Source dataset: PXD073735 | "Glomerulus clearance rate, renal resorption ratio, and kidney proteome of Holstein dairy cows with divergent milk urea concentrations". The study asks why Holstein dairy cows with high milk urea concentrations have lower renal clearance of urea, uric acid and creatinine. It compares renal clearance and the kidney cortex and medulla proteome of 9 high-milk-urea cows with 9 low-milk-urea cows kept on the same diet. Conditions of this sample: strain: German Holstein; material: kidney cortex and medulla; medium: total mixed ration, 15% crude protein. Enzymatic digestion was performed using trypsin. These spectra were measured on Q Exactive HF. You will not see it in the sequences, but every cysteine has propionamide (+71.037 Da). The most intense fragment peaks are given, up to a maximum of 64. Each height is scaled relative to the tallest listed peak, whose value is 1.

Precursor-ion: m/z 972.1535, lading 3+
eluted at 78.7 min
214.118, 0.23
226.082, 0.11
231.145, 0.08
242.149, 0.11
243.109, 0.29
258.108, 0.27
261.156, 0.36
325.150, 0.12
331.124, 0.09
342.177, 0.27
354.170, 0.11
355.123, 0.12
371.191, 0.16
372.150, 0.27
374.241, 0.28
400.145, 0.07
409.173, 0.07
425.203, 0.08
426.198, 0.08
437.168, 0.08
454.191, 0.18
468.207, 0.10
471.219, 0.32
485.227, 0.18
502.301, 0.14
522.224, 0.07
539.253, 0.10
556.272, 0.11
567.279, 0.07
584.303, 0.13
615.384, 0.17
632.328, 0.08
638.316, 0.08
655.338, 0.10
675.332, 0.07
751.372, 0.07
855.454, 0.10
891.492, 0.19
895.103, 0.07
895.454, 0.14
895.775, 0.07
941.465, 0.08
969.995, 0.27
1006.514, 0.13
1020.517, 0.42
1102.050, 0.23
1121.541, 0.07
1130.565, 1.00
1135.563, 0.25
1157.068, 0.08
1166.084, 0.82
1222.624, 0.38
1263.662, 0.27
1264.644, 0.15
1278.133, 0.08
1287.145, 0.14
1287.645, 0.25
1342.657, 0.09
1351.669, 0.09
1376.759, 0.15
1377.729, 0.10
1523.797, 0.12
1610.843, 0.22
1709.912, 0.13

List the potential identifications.
VNQELAGYTGGDVSFLKEDFELQLNK
Assignment confidence: 0.99

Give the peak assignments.
261.156 [y2], 374.241 [y3], 502.301 [y4], 615.384 [y5], 891.492 [y7], 1006.514 [y8], 1135.563 [y9], 1263.662 [y10], 632.328 [y10++], 1376.759 [y11], 1523.797 [y12], 1610.843 [y13], 1709.912 [y14], 855.454 [y14++], 969.995 [y17++], 1020.517 [y18++], 1102.050 [y19++], 1130.565 [y20++], 1166.084 [y21++], 1222.624 [y22++], 1287.145 [y23++], 214.118 [b2], 342.177 [b3], 471.219 [b4], 584.303 [b5], 655.338 [b6], 1121.541 [y20-H2O++], 1157.068 [y21-H2O++], 1278.133 [y23-H2O++], 1342.657 [y24-NH3++], 325.150 [b3-NH3], 454.191 [b4-NH3], 567.279 [b5-NH3], 638.316 [b6-NH3], 242.149 [internal-LQ], 243.109 [internal-NQ], 258.108 [internal-QE], 331.124 [internal-TGGD], 371.191 [internal-QEL], 372.150 [internal-NQE], 1287.645 [y23++ iso1]

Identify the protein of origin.
Sorting and assembly machinery component 50 homolog (SAMM50, Q2HJ55), residues 281 to 306.

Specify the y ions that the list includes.
y2, y3, y4, y5, y7, y8, y9, y10, y11, y12, y13, y14, y17, y18, y19, y20, y21, y22 and y23.